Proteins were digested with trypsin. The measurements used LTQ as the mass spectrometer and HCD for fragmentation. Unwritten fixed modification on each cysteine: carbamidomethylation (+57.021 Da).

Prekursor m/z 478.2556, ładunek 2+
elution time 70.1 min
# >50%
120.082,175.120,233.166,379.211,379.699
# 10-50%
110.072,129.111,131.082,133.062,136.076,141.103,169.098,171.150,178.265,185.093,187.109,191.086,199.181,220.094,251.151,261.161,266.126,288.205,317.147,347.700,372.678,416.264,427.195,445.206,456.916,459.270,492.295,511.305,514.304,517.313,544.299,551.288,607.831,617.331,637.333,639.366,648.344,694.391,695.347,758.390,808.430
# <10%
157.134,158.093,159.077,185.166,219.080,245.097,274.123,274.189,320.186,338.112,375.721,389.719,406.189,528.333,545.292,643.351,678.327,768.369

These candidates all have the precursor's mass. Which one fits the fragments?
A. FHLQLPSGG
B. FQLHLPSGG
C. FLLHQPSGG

C, namely FLLHQPSGG. Matched b and y ions by option: 6 for A, 6 for B and 10 for C.

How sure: almost certain
Peak labels: {"120.08": "imm F", "233.17": "a2", "379.21": "int. LHQ", "133.06": "y2", "639.37": "b5", "110.07": "imm H", "695.35": "y7", "261.16": "b2", "492.30": "int. LLHQ", "317.15": "y4", "445.21": "y5", "220.09": "y3", "511.31": "b4", "808.43": "y8", "427.20": "y5-H2O", "320.19": "b5++", "678.33": "y7-NH3"}